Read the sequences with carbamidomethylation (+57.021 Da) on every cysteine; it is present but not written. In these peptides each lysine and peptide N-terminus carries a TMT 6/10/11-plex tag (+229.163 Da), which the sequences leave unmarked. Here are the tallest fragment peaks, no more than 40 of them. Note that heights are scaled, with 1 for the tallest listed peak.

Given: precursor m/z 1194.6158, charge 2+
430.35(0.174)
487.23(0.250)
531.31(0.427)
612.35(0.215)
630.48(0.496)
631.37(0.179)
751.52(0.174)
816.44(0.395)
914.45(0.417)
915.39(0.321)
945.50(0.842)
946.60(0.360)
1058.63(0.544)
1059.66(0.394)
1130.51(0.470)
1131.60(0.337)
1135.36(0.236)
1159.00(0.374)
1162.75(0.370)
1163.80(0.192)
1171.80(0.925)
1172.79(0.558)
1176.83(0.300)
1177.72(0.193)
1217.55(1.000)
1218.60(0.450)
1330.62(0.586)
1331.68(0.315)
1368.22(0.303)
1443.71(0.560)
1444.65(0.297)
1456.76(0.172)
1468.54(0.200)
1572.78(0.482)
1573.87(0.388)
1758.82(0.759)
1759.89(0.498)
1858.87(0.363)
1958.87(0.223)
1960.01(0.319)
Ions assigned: 751.52 (y6); 914.45 (y7 +Y); 1130.51 (y9 +SE); 1217.55 (y10 +S); 1330.62 (y11 +I); 1443.71 (y12 +L); 1572.78 (y13 +E); 1758.82 (y14 +W); 1958.87 (y16 +TV); 430.35 (b2 +TV); 531.31 (b3 +T); 630.48 (b4 +V); 816.44 (b5 +W); 945.50 (b6 +E); 1058.63 (b7 +L); 1171.80 (b8 +I); 612.35 (b4-H2O); 1456.76 (b11-H2O); 631.37 (b4 M+1); 946.60 (b6 M+1); 1059.66 (b7 M+1); 1131.60 (y9 M+1); 1172.79 (b8 M+1); 1218.60 (y10 M+1); 1331.68 (y11 M+1); 1444.65 (y12 M+1); 1573.87 (y13 M+1); 1759.89 (y14 M+1); 1960.01 (y16 M+1)
Candidate: TVTVWELISSEYFTAEQR
Confidence in the match: 0.99
Modified residues: only the fixed ones
Chemical formula: C106[13C]4H167N24[15N]O34
Theoretical neutral mass: 2387.2212 Da
Precursor error: -1.7 ppm
Cleavages seen: 10 of 17
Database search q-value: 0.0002
Neutral mass: 2387.217 Da

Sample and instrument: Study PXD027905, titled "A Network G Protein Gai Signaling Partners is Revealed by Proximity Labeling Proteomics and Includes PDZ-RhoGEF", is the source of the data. Material from Homo sapiens was analysed. The study used BioID2 proximity labeling in intact cells to find proteins that selectively interact with the GTP-bound (active) form of Gαi1. Biotinylated proteins from cells expressing BioID2-tagged Gαi1 constructs, including a constitutively active mutant, were compared by TMT 10-plex quantitative proteomics. All conditions are multiplexed in one pooled, fractionated sample. Proteolysis was carried out with trypsin. Tandem mass spectra were obtained on Orbitrap Fusion by means of CID fragmentation. Fragment masses are of low resolution, good to about 0.5 m/z.